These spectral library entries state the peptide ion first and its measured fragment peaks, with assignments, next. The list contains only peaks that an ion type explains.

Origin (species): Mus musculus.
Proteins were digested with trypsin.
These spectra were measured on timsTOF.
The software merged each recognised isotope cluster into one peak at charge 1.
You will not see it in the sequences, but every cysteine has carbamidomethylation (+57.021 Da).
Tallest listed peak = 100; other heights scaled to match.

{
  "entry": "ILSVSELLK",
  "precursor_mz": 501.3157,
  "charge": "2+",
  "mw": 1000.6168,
  "peaks": [[72.082, 15, "imm(V)"], [84.045, 5, "imm(E-H2O)"], [84.081, 8, "imm(K-NH3)"], [86.097, 100, "imm(L/I)"], [102.055, 4, "imm(E)"], [129.102, 11, "y(1)-H2O"], [130.086, 3, "y(1)-NH3"], [147.113, 6, "y(1)"], [187.108, 6, "int SV"], [199.181, 22, "a(2)"], [201.124, 4, "int LS"], [227.175, 6, "b(2)"], [260.197, 3, "y(2)"], [330.166, 2, "int SEL"], [403.182, 2, "int SVSE"], [589.357, 3, "y(5)"], [775.456, 17, "y(7)"], [888.539, 4, "y(8)"]]
}
Estimated confidence: 0.99

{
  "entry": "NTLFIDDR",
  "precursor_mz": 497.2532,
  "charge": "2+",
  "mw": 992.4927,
  "peaks": [[74.061, 9, "imm(T)"], [86.097, 100, "imm(L/I)"], [87.056, 8, "a(1)"], [88.040, 7, "imm(D)"], [120.081, 32, "imm(F)"], [158.093, 6, "y(1)-NH3"], [175.119, 21, "y(1)"], [187.145, 6, "int TL-CO"], [188.103, 9, "a(2)"], [197.129, 4, "int TL-H2O"], [198.088, 7, "b(2)-H2O"], [199.072, 4, "b(2)-NH3"], [215.139, 5, "int TL"], [216.098, 13, "b(2)"], [290.146, 19, "y(2)"], [405.172, 4, "y(3)"], [518.257, 9, "y(4)"], [665.327, 27, "y(5)"], [778.412, 15, "y(6)"]]
}
Estimated confidence: 0.99